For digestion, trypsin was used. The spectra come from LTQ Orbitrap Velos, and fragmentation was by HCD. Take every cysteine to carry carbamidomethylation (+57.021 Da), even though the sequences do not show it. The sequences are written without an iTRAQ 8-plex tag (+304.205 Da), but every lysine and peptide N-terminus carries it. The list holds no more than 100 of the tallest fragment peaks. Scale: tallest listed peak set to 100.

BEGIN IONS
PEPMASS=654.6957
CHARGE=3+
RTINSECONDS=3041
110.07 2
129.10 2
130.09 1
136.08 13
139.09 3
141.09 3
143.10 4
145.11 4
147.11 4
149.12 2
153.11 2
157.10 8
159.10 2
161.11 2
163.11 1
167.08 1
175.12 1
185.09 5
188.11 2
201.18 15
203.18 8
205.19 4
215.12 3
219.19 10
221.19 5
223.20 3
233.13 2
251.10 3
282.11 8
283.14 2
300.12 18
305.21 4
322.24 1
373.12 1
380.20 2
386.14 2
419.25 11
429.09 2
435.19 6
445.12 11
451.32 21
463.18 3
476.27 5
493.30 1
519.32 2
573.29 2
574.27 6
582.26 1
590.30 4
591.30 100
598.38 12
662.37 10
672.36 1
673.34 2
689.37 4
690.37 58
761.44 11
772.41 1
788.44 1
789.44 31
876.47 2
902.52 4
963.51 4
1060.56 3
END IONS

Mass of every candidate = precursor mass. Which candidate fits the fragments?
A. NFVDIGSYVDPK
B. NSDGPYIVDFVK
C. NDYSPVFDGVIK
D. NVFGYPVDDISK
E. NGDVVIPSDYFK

E fits best. b and y ions that find a matching peak: 3 for A, 3 for B, 3 for C, 3 for D and 13 for E.

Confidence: 99%
Identified fragments:
m/z 591.30: b3
m/z 690.37: b4
m/z 789.44: b5
m/z 451.32: y1
m/z 300.12: int. PSD
m/z 136.08: imm(Y)
m/z 598.38: y2
m/z 419.25: b1
m/z 761.44: y3
m/z 662.37: a4
m/z 282.11: int. PSD-H2O
m/z 157.10: int. PS-CO
m/z 574.27: b3-NH3
m/z 476.27: b2
m/z 185.09: int. PS
m/z 902.52: b6
m/z 963.51: y5
m/z 305.21: tag ion
m/z 463.18: int. PSDY
m/z 1060.56: y6
m/z 876.47: y4
m/z 673.34: b4-NH3
m/z 573.29: b3-H2O
m/z 772.41: y11(2+)
m/z 167.08: int. PS-H2O
m/z 672.36: b4-H2O